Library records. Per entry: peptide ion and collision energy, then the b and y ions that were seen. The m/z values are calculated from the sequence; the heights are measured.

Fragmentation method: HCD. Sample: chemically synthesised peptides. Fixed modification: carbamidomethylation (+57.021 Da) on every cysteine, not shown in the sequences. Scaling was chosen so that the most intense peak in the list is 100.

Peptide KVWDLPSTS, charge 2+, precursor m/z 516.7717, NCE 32
#1 x=106.050 y=34 y1
#2 x=207.098 y=41 y2
#3 x=228.171 y=9 b2
#4 x=294.130 y=5 y3
#5 x=391.182 y=43 y4
#6 x=414.250 y=14 b3
#7 x=504.266 y=5 y5
#8 x=529.277 y=30 b4
#9 x=642.361 y=100 b5
#10 x=739.414 y=8 b6
#11 x=826.446 y=22 b7
#12 x=927.493 y=7 b8

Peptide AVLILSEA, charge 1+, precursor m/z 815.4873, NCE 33
#1 x=171.113 y=21 b2
#2 x=219.098 y=3 y2
#3 x=284.197 y=100 b3
#4 x=306.130 y=5 y3
#5 x=397.281 y=39 b4
#6 x=419.214 y=3 y4
#7 x=510.365 y=4 b5
#8 x=597.397 y=1 b6

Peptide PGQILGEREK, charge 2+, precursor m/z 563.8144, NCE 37
#1 x=147.113 y=3 y1
#2 x=155.081 y=17 b2
#3 x=276.155 y=2 y2
#4 x=283.140 y=100 b3
#5 x=366.206 y=3 y6^2+
#6 x=396.224 y=19 b4
#7 x=422.748 y=2 y7^2+
#8 x=432.257 y=10 y3
#9 x=509.308 y=2 b5
#10 x=515.288 y=5 y9^2+
#11 x=561.299 y=5 y4
#12 x=618.321 y=71 y5
#13 x=731.405 y=87 y6
#14 x=844.489 y=46 y7
#15 x=972.547 y=12 y8
#16 x=1029.569 y=46 y9

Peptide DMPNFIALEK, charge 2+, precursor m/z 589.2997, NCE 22
#1 x=247.075 y=7 b2
#2 x=460.277 y=2 y4
#3 x=466.266 y=100 y8^2+
#4 x=573.361 y=2 y5
#5 x=720.429 y=2 y6
#6 x=834.472 y=3 y7
#7 x=931.525 y=26 y8

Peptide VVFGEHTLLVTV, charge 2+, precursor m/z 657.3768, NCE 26
#1 x=118.086 y=7 y1
#2 x=199.144 y=19 b2
#3 x=219.134 y=100 y2
#4 x=318.202 y=6 y3
#5 x=346.213 y=1 b3
#6 x=442.237 y=3 b8^2+
#7 x=498.779 y=15 b9^2+
#8 x=548.313 y=4 b10^2+
#9 x=598.837 y=15 b11^2+
#10 x=669.336 y=3 b6
#11 x=770.383 y=8 b7
#12 x=883.467 y=22 b8
#13 x=968.541 y=6 y9
#14 x=996.551 y=84 b9
#15 x=1095.620 y=88 b10
#16 x=1115.609 y=14 y10
#17 x=1196.667 y=6 b11

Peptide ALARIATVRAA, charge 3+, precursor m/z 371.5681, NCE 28
#1 x=185.128 y=5 b2
#2 x=206.637 y=1 b4^2+
#3 x=317.193 y=1 y3
#4 x=412.267 y=4 b4
#5 x=416.262 y=3 y4
#6 x=429.269 y=7 y8^2+
#7 x=464.788 y=100 y9^2+
#8 x=512.325 y=3 b10^2+
#9 x=517.309 y=8 y5
#10 x=521.330 y=33 y10^2+
#11 x=525.351 y=2 b5
#12 x=588.346 y=4 y6
#13 x=701.430 y=3 y7

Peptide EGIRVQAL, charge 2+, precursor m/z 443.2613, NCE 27
#1 x=132.102 y=100 y1
#2 x=187.071 y=3 b2
#3 x=203.139 y=45 y2
#4 x=342.195 y=6 b6^2+
#5 x=377.714 y=3 b7^2+
#6 x=456.257 y=9 b4
#7 x=586.367 y=16 y5
#8 x=683.383 y=47 b6
#9 x=699.451 y=8 y6
#10 x=754.421 y=46 b7
#11 x=756.473 y=9 y7

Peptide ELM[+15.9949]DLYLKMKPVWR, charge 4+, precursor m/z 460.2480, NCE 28
#1 x=175.119 y=6 y1
#2 x=243.134 y=5 b2
#3 x=279.163 y=40 y4^2+
#4 x=315.521 y=3 y7^3+
#5 x=343.211 y=6 y5^2+
#6 x=353.216 y=6 y8^3+
#7 x=361.198 y=18 y2
#8 x=407.571 y=54 y9^3+
#9 x=408.731 y=8 y6^2+
#10 x=445.265 y=34 y10^3+
#11 x=460.267 y=94 y3
#12 x=472.779 y=34 y7^2+
#13 x=483.608 y=95 y11^3+
#14 x=529.321 y=49 y8^2+
#15 x=532.619 y=100 y12^3+
#16 x=557.319 y=72 y4
#17 x=570.314 y=6 y13^3+
#18 x=610.852 y=89 y9^2+
#19 x=667.394 y=18 y10^2+
#20 x=685.414 y=11 y5
#21 x=724.908 y=22 y11^2+
#22 x=816.455 y=12 y6
#23 x=944.550 y=5 y7

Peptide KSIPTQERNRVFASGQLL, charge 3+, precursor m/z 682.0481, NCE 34
#1 x=132.102 y=34 y1
#2 x=216.134 y=13 b2
#3 x=245.186 y=29 y2
#4 x=329.218 y=13 b3
#5 x=605.836 y=3 b10^2+
#6 x=630.862 y=8 y11^2+
#7 x=759.413 y=2 y13^2+
#8 x=764.423 y=2 b13^2+
#9 x=784.420 y=5 b7
#10 x=807.939 y=2 b14^2+
#11 x=809.937 y=3 y14^2+
#12 x=836.450 y=45 b15^2+
#13 x=858.463 y=100 y15^2+
#14 x=900.479 y=74 b16^2+
#15 x=915.005 y=21 y16^2+
#16 x=957.021 y=7 b17^2+
#17 x=958.521 y=66 y17^2+

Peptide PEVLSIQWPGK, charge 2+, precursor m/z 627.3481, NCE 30
#1 x=147.113 y=9 y1
#2 x=204.134 y=7 y2
#3 x=227.103 y=100 b2
#4 x=301.187 y=68 y3
#5 x=326.171 y=64 b3
#6 x=439.255 y=13 b4
#7 x=487.266 y=28 y4
#8 x=526.287 y=8 b5
#9 x=615.325 y=11 y5
#10 x=728.409 y=13 y6
#11 x=767.430 y=9 b7
#12 x=815.441 y=56 y7
#13 x=928.525 y=48 y8
#14 x=953.509 y=5 b8
#15 x=1027.594 y=52 y9
#16 x=1156.636 y=16 y10